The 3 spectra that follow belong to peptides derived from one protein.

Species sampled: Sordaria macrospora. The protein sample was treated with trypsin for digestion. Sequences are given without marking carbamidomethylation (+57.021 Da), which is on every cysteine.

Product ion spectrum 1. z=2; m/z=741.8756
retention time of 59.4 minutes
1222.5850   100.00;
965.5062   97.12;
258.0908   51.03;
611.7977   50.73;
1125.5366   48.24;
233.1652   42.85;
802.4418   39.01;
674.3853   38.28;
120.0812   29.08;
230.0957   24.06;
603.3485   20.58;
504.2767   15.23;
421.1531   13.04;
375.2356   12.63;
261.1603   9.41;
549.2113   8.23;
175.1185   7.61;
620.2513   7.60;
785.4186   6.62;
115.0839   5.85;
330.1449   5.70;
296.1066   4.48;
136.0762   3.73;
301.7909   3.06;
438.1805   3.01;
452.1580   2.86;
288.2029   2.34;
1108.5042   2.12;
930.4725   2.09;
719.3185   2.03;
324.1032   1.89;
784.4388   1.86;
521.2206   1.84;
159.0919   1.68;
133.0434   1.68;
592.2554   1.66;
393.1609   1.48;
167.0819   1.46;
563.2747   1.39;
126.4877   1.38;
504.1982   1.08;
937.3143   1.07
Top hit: FLPCYQAVESLR
Estimated probability: 99%
Identified fragments: {"175.1185": "y1", "288.2029": "y2", "375.2356": "y3", "504.2767": "y4", "603.3485": "y5", "674.3853": "y6", "802.4418": "y7", "965.5062": "y8", "1125.5366": "y9", "563.2747": "y9++", "1222.5850": "y10", "611.7977": "y10++", "261.1603": "b2", "1108.5042": "b9", "784.4388": "y7-H2O", "785.4186": "y7-NH3", "233.1652": "a2", "230.0957": "int. PC-CO", "258.0908": "int. PC", "296.1066": "int. CY-CO", "324.1032": "int. CY", "421.1531": "int. PCY", "452.1580": "int. CYQ", "549.2113": "int. PCYQ", "620.2513": "int. PCYQA", "719.3185": "int. PCYQAV", "120.0812": "immonium F", "133.0434": "immonium C(cam)", "136.0762": "immonium Y"}

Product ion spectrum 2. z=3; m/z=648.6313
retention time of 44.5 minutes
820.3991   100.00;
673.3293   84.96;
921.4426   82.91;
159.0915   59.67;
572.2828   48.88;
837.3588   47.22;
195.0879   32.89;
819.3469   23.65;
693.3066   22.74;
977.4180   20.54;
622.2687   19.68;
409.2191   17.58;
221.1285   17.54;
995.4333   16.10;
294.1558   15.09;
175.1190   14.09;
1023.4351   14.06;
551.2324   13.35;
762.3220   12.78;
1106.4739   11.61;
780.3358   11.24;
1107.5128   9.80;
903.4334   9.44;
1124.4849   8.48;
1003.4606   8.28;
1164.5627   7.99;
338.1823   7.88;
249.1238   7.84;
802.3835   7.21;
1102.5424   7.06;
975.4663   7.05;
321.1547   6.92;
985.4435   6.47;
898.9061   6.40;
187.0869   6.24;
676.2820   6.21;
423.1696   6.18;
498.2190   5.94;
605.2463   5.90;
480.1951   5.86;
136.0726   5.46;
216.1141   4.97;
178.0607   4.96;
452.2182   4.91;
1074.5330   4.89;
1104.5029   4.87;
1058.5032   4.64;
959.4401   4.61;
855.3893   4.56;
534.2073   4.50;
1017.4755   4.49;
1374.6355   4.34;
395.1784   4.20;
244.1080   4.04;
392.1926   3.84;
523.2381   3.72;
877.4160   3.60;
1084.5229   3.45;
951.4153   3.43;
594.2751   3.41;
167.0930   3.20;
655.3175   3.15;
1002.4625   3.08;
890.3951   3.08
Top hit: NGNHGAAASGWTFTYAYR
Estimated probability: 99%
Identified fragments: {"175.1190": "y1", "338.1823": "y2", "409.2191": "y3", "572.2828": "y4", "673.3293": "y5", "820.3991": "y6", "921.4426": "y7", "423.1696": "b4", "480.1951": "b5", "551.2324": "b6", "622.2687": "b7", "693.3066": "b8", "780.3358": "b9", "837.3588": "b10", "1023.4351": "b11", "1124.4849": "b12", "321.1547": "y2-NH3", "392.1926": "y3-NH3", "655.3175": "y5-H2O", "802.3835": "y6-H2O", "903.4334": "y7-H2O", "452.2182": "y7-H2O++", "534.2073": "b6-NH3", "605.2463": "b7-NH3", "676.2820": "b8-NH3", "762.3220": "b9-H2O", "819.3469": "b10-H2O", "1106.4739": "b12-H2O", "395.1784": "a4", "523.2381": "a6", "594.2751": "a7", "167.0930": "int. HG-CO", "195.0879": "int. HG", "216.1141": "int. GW-CO", "221.1285": "int. TF-CO", "244.1080": "int. GW", "249.1238": "int. TF", "159.0915": "immonium W"}

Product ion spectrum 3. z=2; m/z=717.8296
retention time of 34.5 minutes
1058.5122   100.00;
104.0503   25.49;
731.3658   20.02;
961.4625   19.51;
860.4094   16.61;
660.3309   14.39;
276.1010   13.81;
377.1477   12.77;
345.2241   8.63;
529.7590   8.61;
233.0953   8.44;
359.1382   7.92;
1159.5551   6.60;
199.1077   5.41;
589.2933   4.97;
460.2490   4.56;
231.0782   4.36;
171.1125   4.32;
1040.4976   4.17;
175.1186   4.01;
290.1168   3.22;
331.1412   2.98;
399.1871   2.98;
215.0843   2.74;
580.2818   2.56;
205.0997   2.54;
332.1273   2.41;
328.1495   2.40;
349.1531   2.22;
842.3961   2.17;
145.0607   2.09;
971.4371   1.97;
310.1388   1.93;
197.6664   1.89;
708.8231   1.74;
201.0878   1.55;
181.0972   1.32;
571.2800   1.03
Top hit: SGMTPTEAAEDAVR
Estimated probability: 99%
Identified fragments: {"175.1186": "y1", "345.2241": "y3", "460.2490": "y4", "589.2933": "y5", "660.3309": "y6", "731.3658": "y7", "860.4094": "y8", "961.4625": "y9", "1058.5122": "y10", "529.7590": "y10++", "1159.5551": "y11", "580.2818": "y11++", "145.0607": "b2", "276.1010": "b3", "377.1477": "b4", "571.2800": "y5-H2O", "842.3961": "y8-H2O", "1040.4976": "y10-H2O", "359.1382": "b4-H2O", "349.1531": "a4", "708.8231": "precursor-H2O++", "171.1125": "int. AV", "181.0972": "int. TP-H2O", "199.1077": "int. TP", "201.0878": "int. EA", "205.0997": "int. MT-CO", "215.0843": "int. MT-H2O", "233.0953": "int. MT", "290.1168": "int. GMT", "310.1388": "int. PTE-H2O", "328.1495": "int. PTE", "399.1871": "int. PTEA", "104.0503": "immonium M"}

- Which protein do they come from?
  Uncharacterized protein (SMACR_06038, A0A8S8ZFW5).

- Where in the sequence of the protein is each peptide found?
  FLPCYQAVESLR (380-391), SGMTPTEAAEDAVR (392-405), NGNHGAAASGWTFTYAYR (424-441).

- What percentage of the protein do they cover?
  9% coverage, from 44 of 466 residues.